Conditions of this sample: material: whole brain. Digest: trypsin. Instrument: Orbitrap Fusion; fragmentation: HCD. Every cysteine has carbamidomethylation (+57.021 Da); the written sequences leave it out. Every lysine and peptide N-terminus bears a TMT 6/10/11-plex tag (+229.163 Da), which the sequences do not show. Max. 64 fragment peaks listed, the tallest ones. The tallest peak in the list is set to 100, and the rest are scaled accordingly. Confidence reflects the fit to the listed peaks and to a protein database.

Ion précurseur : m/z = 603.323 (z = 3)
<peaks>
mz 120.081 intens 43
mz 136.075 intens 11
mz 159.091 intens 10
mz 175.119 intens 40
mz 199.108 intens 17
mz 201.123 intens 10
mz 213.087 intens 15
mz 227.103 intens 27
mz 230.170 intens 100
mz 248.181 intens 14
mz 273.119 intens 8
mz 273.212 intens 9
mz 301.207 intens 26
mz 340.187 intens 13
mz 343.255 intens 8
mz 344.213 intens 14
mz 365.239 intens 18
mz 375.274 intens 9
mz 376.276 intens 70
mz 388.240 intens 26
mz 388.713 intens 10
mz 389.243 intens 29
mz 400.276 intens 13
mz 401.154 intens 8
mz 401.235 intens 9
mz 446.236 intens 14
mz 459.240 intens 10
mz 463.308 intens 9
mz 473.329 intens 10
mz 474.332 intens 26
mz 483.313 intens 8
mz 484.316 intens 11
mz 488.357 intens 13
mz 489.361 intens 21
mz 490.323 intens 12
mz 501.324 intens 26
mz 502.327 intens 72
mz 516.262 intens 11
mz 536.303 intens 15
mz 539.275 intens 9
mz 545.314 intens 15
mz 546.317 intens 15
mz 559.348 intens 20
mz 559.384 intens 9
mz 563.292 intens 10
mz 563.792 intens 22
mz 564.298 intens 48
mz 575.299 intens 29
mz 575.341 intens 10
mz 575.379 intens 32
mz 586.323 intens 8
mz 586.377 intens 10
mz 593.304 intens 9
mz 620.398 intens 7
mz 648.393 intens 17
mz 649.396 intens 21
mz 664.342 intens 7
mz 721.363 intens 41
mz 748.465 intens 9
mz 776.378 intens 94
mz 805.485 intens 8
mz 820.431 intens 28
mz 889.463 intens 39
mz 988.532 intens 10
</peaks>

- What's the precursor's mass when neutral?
  1806.947 Da = 3 × (m/z − 1.00728).

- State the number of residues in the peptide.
  Number of residues: 15.

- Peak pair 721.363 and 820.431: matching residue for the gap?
  The match is valine (V): gap 99.068, residue mass 99.068.

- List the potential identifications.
  NGYPDLVVGAFGVDR
Match confidence: very high, 99%

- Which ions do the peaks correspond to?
  imm F	120.081
imm Y	136.075
y1	175.119
cleaved tag	230.170
y2-NH3	273.119
b1	344.213
b2	401.235
y4	446.236
a3	536.303
b3	564.298
y5-H2O	575.299
y5	593.304
y6	664.342
y7	721.363
b5	776.378
y8	820.431
b6	889.463
b7	988.532

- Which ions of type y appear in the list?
  y1, y4, y5, y6, y7 and y8.